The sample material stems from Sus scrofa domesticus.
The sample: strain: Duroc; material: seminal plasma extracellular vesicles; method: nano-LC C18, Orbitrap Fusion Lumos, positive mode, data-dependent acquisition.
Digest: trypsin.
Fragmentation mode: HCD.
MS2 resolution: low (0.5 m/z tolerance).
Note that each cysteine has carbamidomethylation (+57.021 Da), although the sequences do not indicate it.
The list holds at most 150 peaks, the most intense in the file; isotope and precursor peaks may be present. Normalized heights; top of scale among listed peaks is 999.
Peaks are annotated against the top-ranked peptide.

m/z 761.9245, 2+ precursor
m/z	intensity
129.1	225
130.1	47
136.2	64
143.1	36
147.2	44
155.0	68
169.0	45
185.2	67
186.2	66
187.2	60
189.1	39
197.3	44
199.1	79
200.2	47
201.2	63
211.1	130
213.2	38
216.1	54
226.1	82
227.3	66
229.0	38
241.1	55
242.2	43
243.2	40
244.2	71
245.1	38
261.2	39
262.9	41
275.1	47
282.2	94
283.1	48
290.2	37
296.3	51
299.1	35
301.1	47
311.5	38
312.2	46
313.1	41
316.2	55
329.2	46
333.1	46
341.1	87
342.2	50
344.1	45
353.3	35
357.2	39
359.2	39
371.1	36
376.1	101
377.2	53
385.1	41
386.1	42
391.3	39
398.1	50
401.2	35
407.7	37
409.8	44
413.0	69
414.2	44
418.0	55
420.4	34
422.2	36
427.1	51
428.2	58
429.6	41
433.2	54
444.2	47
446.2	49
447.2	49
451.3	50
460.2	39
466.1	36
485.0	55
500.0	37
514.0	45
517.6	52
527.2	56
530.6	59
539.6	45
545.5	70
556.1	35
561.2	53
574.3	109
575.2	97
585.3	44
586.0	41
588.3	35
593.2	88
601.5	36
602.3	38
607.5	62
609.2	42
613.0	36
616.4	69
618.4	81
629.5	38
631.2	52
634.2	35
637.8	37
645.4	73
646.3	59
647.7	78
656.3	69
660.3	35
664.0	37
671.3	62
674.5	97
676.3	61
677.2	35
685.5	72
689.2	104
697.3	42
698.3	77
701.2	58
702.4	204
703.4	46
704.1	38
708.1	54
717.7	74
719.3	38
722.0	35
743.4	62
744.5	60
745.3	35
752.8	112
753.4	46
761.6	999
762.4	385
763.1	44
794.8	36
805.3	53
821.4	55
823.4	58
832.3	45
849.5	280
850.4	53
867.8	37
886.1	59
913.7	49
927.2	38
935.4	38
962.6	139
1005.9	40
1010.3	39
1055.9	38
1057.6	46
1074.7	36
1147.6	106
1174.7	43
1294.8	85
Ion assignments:
y1 +K	147.2
y3 +AG	275.1
y5 +GK	460.2
y8 +AGG	645.4
y9 +G	702.4
y10 +F	849.5
y11 +L	962.6
y13 +GK	1147.6
y14 +F	1294.8
b1 +[Acetyl]-S	130.1
b3 +VF	376.1
b4 +G	433.2
b6 +KL	674.5
b7 +F	821.4
y1-18	129.1
b2-18	211.1
b6-18	656.3
a2	201.2
y7 or y13(2+)	574.3
precursor-18(2+)	752.8
y9 13C	703.4
y10 13C	850.4
Peptide call: [Acetyl]-SVFGKLFGAGGGKAGK (prob. 0.99)
Modified residues: acetylation on the N-terminus
Calculated monoisotopic mass: 1521.8304 Da
Error: +2.7 ppm
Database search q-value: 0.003
Source protein: Charged multivesicular body protein 4B (CHMP4B, A0A8D1RU63)
Protein positions: 2-17
Measured neutral mass: 1521.834 Da